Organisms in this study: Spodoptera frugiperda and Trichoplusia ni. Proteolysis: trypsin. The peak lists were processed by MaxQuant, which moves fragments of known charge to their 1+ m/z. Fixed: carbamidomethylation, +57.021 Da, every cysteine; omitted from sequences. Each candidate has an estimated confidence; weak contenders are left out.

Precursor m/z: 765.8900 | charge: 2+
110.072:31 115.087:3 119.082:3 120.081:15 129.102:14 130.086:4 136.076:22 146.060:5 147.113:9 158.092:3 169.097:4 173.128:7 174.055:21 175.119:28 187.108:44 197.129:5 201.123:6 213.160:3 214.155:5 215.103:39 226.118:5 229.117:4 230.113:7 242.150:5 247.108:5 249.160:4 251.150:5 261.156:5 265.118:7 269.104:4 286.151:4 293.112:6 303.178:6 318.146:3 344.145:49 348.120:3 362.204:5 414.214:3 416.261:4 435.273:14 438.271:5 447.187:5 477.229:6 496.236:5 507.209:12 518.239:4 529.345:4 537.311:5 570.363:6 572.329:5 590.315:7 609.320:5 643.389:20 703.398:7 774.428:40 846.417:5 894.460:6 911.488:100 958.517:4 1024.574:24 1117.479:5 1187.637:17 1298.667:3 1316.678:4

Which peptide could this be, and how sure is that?
DVEYIHMNLIQR
Confidence in the match: 0.99

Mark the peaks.
y1	175.119
y2	303.178
y3	416.261
y4	529.345
y5	643.389
y6	774.428
y7	911.488
y8	1024.574
y9	1187.637
y10	1316.678
b2	215.103
b3	344.145
b4	507.209
y1-NH3	158.092
y2-NH3	286.151
y7-NH3	894.460
y10-H2O	1298.667
a2	187.108
VE-CO internal	201.123
IQ-CO internal	214.155
VE internal	229.117
IQ internal	242.150
IH internal	251.150
EY-CO internal	265.118
EY internal	293.112
YIH internal	414.214
IHMN internal	496.236
imm(H)	110.072
imm(Y)	136.076

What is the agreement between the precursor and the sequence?
Calculated m/z 765.8903 implies an error of -0.4 ppm.

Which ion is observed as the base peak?
m/z 911.488, ion y7, the last 7 residues (HMNLIQR), charge 1+.

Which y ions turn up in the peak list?
y1, y2, y3, y4, y5, y6, y7, y8, y9 and y10.

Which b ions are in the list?
b2, b3 and b4.